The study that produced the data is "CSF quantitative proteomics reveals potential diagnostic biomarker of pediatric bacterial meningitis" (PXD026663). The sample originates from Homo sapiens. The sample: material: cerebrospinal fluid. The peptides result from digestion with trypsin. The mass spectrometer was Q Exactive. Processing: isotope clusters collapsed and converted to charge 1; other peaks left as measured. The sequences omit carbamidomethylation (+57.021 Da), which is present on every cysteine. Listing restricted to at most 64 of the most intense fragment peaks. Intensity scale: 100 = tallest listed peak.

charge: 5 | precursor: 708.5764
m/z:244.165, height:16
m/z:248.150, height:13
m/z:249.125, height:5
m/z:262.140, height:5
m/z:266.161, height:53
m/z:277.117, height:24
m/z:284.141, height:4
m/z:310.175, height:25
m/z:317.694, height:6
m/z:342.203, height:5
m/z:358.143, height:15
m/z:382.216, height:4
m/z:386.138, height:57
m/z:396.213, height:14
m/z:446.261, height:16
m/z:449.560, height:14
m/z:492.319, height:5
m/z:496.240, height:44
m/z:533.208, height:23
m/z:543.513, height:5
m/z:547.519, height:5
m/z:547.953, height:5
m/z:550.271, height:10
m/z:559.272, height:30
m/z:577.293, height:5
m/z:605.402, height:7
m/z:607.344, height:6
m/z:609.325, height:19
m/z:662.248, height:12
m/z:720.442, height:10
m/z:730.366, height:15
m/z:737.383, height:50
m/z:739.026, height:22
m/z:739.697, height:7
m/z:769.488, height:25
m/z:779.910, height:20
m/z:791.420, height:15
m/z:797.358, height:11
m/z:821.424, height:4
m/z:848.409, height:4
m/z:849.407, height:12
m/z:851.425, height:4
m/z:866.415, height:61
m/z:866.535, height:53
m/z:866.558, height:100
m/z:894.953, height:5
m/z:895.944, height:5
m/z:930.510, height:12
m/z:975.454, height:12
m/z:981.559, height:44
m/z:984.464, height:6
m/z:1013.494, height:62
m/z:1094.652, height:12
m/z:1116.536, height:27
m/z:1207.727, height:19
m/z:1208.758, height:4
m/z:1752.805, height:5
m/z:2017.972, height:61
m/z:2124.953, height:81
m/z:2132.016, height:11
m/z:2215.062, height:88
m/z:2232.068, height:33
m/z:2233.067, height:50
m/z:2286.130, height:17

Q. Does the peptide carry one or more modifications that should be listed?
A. No modifications to list.

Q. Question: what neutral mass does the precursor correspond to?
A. 3537.846 Da, the result of (m/z minus 1.00728) times 5.

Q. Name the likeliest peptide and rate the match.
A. HKPWLEPTYHGIVTENDNTVLLDPPLIALDK
Posterior probability: 0.99
Also possible: none found

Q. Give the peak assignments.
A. 2215.062 -> b19-H2O | 2017.972 -> b17 | 266.161 -> b2 | 866.535 -> y8 | 2233.067 -> b19 | 981.559 -> y9 | 769.488 -> y7 | 779.910 -> b13 2+ | 1207.727 -> y11 | 446.261 -> y4 | 791.420 -> b6 | 449.560 -> b11 3+ | 396.213 -> b6 2+ | 248.150 -> b2-H2O | 1094.652 -> y10 | 2132.016 -> b18 | 605.402 -> int(PPLIAL) | 894.953 -> b15 2+ | 342.203 -> int(LLD) | 492.319 -> int(PPLIA) | 262.140 -> y2 | 821.424 -> b14-H2O 2+

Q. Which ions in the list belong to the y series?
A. y2, y4, y7, y8, y9, y10 and y11.

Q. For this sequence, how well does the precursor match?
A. The calculated m/z equals 708.5774; accordingly, the error equals -1.5 ppm.

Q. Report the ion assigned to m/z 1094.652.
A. The identity of the m/z 1094.652 peak is y10: the last 10 residues (LDPPLIALDK), charge 1+.